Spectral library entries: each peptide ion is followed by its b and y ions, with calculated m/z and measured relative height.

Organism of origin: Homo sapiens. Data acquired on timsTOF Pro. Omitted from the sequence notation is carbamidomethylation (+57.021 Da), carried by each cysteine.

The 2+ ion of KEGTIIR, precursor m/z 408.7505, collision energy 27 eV
	288.203 : 10000 (y2)
	315.166 : 5674 (b3)
	401.287 : 5298 (y3)
	502.335 : 7163 (y4)
	642.382 : 5151 (b6)
	688.399 : 6567 (y6)

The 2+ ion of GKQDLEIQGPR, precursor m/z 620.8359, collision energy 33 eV
	329.193 : 6362 (y3)
	429.209 : 8257 (b4)
	570.336 : 8105 (y5)
	699.378 : 5229 (y6)
	784.420 : 4395 (b7)
	812.462 : 10000 (y7)
	927.489 : 4319 (y8)
	1055.548 : 5078 (y9)

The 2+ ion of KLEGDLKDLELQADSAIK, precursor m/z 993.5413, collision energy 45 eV
	331.234 : 8174 (y3)
	543.277 : 4956 (b5)
	604.330 : 6523 (y6)
	656.361 : 7217 (b6)
	732.389 : 5566 (y7)
	784.456 : 4695 (b7)
	845.473 : 6001 (y8)
	899.483 : 5566 (b8)
	974.515 : 10000 (y9)

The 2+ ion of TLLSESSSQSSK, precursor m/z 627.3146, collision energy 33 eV
	415.255 : 2661 (b4)
	536.267 : 3042 (y5)
	623.299 : 912 (y6)
	710.332 : 5625 (y7)
	839.374 : 10000 (y8)
	926.406 : 3193 (y9)
	1039.490 : 1445 (y10)

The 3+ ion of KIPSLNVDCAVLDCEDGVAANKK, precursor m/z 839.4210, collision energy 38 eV
	389.251 : 5986 (y3)
	460.288 : 7417 (y4)
	466.246 : 7075 (y9^2)
	531.325 : 3743 (y5)
	539.355 : 4082 (b5)
	546.261 : 7686 (y10^2)
	549.784 : 6870 (b10^2)
	603.775 : 7007 (y11^2)
	630.393 : 6260 (y6)
	752.466 : 5171 (b7)
	802.442 : 6123 (y8)
	931.484 : 5713 (y9)
	932.432 : 5850 (y17^2)
	1045.996 : 9521 (y19^2)
	1091.515 : 5171 (y10)
	1098.561 : 10000 (b10)
	1138.038 : 6396 (y21^2)
	1194.580 : 3469 (y22^2)
	1197.630 : 5171 (b11)
	1206.542 : 6465 (y11)
	1319.626 : 1769 (y12)
	1418.694 : 4014 (y13)

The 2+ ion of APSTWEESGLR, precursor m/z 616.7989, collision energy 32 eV
	432.257 : 10000 (y4)
	561.299 : 5044 (y5)
	690.342 : 6387 (y6)
	876.421 : 4790 (y7)
	977.469 : 4119 (y8)
	1064.501 : 6221 (y9)
	1161.553 : 6221 (y10)

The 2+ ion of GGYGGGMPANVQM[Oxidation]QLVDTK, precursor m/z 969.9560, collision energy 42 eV
	462.256 : 6191 (y4)
	580.218 : 7212 (b7)
	703.398 : 4695 (y6)
	748.308 : 5444 (b9)
	850.434 : 4353 (y7)
	978.492 : 5781 (y8)
	1191.604 : 10000 (y10)
	1359.694 : 2856 (y12)

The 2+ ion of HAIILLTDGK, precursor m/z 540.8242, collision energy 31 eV
	319.161 : 10000 (y3)
	322.187 : 6401 (b3)
	420.209 : 5679 (y4)
	435.271 : 6162 (b4)
	548.355 : 4641 (b5)
	646.377 : 6641 (y6)
	759.461 : 9839 (y7)
	872.545 : 2881 (y8)
	877.514 : 6558 (b8)
	943.582 : 5439 (y9)

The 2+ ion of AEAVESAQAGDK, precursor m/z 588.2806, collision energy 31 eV
	272.124 : 10000 (b3)
	371.193 : 4304 (b4)
	390.198 : 3044 (y4)
	518.257 : 5259 (y5)
	589.294 : 3218 (y6)
	658.304 : 1696 (b7)
	676.326 : 3914 (y7)
	805.369 : 4260 (y8)
	904.437 : 3391 (y9)
	975.474 : 9697 (y10)

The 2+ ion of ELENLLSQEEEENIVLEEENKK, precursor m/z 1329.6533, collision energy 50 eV
	518.293 : 10000 (y4)
	647.336 : 8867 (y5)
	712.388 : 6909 (b6)
	889.463 : 5361 (y7)
	988.531 : 4226 (y8)